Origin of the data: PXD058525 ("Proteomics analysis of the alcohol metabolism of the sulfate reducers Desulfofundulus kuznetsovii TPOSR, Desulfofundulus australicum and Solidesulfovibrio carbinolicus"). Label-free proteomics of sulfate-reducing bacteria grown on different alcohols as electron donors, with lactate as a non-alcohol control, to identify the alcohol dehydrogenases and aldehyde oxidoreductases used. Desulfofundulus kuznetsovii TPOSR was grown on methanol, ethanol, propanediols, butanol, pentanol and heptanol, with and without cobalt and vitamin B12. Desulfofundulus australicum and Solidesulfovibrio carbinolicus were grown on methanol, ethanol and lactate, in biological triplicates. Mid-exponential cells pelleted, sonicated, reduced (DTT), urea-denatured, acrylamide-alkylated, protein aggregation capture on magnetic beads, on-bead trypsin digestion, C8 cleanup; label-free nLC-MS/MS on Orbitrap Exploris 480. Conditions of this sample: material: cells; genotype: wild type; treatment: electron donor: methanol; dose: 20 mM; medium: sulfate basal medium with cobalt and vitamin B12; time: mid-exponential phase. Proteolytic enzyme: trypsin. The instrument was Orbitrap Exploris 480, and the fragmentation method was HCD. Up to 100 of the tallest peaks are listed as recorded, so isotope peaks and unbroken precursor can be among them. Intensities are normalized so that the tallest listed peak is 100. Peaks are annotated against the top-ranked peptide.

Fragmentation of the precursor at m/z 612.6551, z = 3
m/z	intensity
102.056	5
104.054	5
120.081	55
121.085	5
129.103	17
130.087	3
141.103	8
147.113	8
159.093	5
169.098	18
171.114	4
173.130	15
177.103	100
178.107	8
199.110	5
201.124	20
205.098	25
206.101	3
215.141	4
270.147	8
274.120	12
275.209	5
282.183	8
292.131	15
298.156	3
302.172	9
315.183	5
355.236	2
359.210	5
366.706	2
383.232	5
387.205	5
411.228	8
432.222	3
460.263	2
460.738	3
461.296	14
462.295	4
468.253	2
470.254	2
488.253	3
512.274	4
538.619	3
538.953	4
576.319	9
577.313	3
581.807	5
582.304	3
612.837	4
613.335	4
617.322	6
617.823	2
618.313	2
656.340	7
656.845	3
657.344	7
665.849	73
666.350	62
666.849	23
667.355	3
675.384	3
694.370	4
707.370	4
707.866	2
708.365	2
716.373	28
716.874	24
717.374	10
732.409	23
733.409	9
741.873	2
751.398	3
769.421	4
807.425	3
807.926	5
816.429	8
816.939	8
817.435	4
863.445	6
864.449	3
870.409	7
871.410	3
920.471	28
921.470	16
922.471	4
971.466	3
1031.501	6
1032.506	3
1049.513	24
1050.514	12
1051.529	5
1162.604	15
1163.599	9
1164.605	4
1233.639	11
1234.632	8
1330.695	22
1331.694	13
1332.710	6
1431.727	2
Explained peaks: 177.103 -> a2, 665.849 -> y12++, 666.350 -> y12++ iso1, 120.081 -> immonium F, 920.471 -> y8, 716.373 -> y13++, 205.098 -> b2, 1049.513 -> y9, 716.874 -> y13++ iso1, 666.849 -> y12++ iso2, 732.409 -> y6, 1330.695 -> y12, 201.124 -> SL internal, 169.098 -> PA internal, 129.103 -> y1-H2O, 921.470 -> y8 iso1, 173.130 -> SL-CO internal, 292.131 -> b3, 1162.604 -> y10, 461.296 -> y3, 1331.694 -> y12 iso1, 274.120 -> b3-H2O, 1050.514 -> y9 iso1, 1233.639 -> y11, 717.374 -> y13++ iso2, 1163.599 -> y10 iso1, 576.319 -> y4, 302.172 -> SLT internal, 733.409 -> y6 iso1, 282.183 -> PAL internal, 411.228 -> PALE internal, 178.107 -> a2 iso1, 141.103 -> PA-CO internal, 270.147 -> TPA internal, 147.113 -> y1, 1234.632 -> y11 iso1, 816.429 -> y15++, 656.340 -> b7-H2O, 863.445 -> y7, 1031.501 -> y9-H2O, 617.322 -> y11++, 102.056 -> immonium E, 383.232 -> LTPA internal, 199.110 -> TP internal, 315.183 -> WK internal, 275.209 -> y2, 104.054 -> immonium M, 387.205 -> b4-H2O, 807.926 -> y15-NH3++, 581.807 -> y10++, 121.085 -> immonium F iso1, 159.093 -> immonium W, 707.370 -> y13-H2O++, 171.114 -> TP-CO internal, 922.471 -> y8 iso2, 769.421 -> b8-H2O, 215.141 -> LT internal, 1164.605 -> y10 iso2, 488.253 -> b5-H2O, 864.449 -> y7 iso1, 206.101 -> b2 iso1, 807.425 -> y15-H2O++, 582.304 -> y10++ iso1, 130.087 -> y1-NH3, 1032.506 -> y9-H2O iso1, 675.384 -> y5, 667.355 -> y12++ iso3, 432.222 -> y7++, 460.738 -> y8++, 366.706 -> y6++, 617.823 -> y11++ iso1, 1431.727 -> y13, 708.365 -> y13-H2O++ iso2, 707.866 -> y13-H2O++ iso1
Sequences that fit:
1. GFSLTPALEGMGVDWKK (99%)
Elemental formula: C84H130N20O24S
Precursor neutral mass: 1834.943 Da